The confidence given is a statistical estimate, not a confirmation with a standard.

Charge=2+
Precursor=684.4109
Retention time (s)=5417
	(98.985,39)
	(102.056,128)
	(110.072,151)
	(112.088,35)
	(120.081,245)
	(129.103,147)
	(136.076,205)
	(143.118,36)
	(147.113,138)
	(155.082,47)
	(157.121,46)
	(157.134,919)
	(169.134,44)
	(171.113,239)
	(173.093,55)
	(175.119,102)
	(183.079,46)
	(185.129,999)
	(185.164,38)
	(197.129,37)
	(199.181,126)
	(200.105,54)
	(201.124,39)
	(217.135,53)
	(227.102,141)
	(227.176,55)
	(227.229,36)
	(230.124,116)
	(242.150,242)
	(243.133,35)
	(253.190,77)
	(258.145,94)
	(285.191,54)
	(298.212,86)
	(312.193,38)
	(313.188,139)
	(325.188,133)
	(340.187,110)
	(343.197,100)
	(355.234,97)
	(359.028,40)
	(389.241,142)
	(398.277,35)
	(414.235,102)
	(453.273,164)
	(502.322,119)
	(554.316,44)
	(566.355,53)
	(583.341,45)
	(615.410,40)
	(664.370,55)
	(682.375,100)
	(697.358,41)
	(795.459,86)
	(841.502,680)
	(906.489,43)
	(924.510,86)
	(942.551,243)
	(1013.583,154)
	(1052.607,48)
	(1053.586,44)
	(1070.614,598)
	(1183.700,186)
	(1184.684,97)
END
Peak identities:
m/z 147.113: y1+
m/z 389.241: y3+
m/z 502.322: y4+
m/z 615.410: y5+
m/z 841.502: y7+
m/z 942.551: y8+
m/z 1013.583: y9+
m/z 1070.614: y10+
m/z 1183.700: y11+
m/z 185.129: b2+
m/z 298.212: b3+
m/z 355.234: b4+
m/z 129.103: y1-H2O+
m/z 258.145: y2-H2O+
m/z 1052.607: y10-H2O+
m/z 1053.586: y10-NH3+
m/z 583.341: y11-H2O++
m/z 157.134: a2+
m/z 143.118: int IG-CO
m/z 155.082: int AT-H2O
m/z 171.113: int IG
m/z 173.093: int AT
m/z 199.181: int LI-CO
m/z 227.102: int PE
m/z 227.176: int LI
m/z 242.150: int IGA
m/z 243.133: int EL
m/z 340.187: int PEL
m/z 343.197: int IGAT
m/z 453.273: int PELL
m/z 566.355: int PELLI
m/z 102.056: immonium E
Putative peptide: ALIGATPELLIEK - 0.99
Chemical formula: C63H110N14O19
Calculated mass: 1366.8072 Da
Precursor error: +0.1 ppm
Share of listed intensity explained: 72%
Bond coverage: 9 of 12
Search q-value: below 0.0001
Protein match: isochorismate synthase (Pden_2382, A1B4M8)
Protein's organism: Paracoccus denitrificans
Measured neutral mass: 1366.807 Da
Order not shown by the fragments: A1-L2, P7-E8, I11-E12

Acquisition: In terms of species, the sample is from Paracoccus denitrificans PD1222. Conditions of this sample: strain: PD1222; material: cells; time: mid-exponential phase; extract: SDS lysate, tryptic peptides (SP3). The digesting enzyme was trypsin. Measured on Q Exactive.